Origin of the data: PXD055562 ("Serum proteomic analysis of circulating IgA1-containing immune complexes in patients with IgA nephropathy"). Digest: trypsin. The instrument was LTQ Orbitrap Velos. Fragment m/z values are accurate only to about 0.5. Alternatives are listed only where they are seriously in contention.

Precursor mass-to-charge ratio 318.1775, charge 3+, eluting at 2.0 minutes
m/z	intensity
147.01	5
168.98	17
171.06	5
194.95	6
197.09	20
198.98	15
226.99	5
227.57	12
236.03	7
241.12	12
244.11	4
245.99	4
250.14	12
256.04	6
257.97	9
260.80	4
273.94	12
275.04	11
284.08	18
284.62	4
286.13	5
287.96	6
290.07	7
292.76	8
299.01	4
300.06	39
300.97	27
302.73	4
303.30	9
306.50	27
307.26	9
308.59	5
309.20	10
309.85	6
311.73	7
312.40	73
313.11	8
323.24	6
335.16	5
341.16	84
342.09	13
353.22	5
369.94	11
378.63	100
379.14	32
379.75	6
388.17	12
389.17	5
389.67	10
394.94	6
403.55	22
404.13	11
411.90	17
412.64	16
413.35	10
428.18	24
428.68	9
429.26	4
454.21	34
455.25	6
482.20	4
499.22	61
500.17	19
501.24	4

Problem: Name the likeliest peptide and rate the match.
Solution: PVSSQIGHK [good, 95%]

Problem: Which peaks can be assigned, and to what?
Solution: y1 147.01 | y3 341.16 | y4 454.21 | y4^2 227.57 | y7^2 378.63 | y8^2 428.18 | b2 197.09 | b5 499.22 | b5^2 250.14 | b8^2 404.13 | b3 or y2 284.08 | prec-H2O^3 312.40 | y4 13C 455.25 | b5 13C 500.17